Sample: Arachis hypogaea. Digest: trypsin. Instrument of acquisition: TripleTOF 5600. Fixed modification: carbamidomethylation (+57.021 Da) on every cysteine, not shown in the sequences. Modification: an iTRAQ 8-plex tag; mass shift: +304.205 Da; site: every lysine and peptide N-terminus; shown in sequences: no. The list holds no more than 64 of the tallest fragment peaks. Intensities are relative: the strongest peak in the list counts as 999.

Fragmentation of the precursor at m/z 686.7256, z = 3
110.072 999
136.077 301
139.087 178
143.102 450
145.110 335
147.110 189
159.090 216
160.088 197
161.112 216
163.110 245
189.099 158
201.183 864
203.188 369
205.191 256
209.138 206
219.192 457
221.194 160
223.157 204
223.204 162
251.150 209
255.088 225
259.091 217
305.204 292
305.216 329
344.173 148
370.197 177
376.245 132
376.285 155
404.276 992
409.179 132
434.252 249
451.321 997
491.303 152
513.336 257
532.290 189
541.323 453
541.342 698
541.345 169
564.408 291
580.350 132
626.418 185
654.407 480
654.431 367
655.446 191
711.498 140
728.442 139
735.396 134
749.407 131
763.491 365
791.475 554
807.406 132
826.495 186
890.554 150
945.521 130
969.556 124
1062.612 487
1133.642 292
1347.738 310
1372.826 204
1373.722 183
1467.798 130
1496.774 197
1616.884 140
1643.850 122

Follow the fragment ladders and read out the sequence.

With m/z 686.7256 and charge 3+, the precursor has a neutral mass of 2057.155 Da.

y-ion ladder, read starting at the C-terminus, from H2O plus a proton (19.018):
y1 451.321: +432.303 = K(+304.21)
y2 564.408: +113.087 = L/I
y4 826.495: +262.087 = a gap consistent with D + F, or M + M
End of the y ladder to MH+: 1231.67 = an unread stretch

The b ions, taken from the N-terminus, build up from a proton (1.007):
b1 404.276: +403.269 = V with the terminal +304.21
b2 541.342: +137.066 = H
b3 654.431: +113.089 = L/I
b4 791.475: +137.044 = H
b5 890.554: +99.079 = V
b7 1062.612: +172.058 = a gap consistent with D + G
b8 1133.642: +71.030 = A
b10 1347.738: +214.096 = a gap consistent with D + V
The last b ion falls 692.41 short of MH+ minus water, which corresponds to an unread stretch

The complement of y 826.495 lies 99.03 from b 1133.642: V
The complement of y 826.495 lies 115.06 from b 1347.738: D
The complement of y 564.408 lies 147.02 from b 1347.738: F

What the steps support is VHLHV[gap 172.058]AVDFLK; they leave the rest open. L is written for L/I.

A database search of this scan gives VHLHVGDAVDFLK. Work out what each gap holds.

172.058: GD, 172.048 by calculation
Whole peptide: calculated 2057.188 Da, measured 2057.155.

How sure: secure
Fragment assignments:
- immonium H, 110.072
- whole tag, 305.216
- a1+, 376.285
- b1+, 404.276
- y1+, 451.321
- a2+, 513.336
- b2+, 541.342
- y2+, 564.408
- a3+, 626.418
- b3+, 654.431
- a4+, 763.491
- b4+, 791.475
- y4+, 826.495
- b5+, 890.554
- b7+, 1062.612
- b8+, 1133.642
- b10+, 1347.738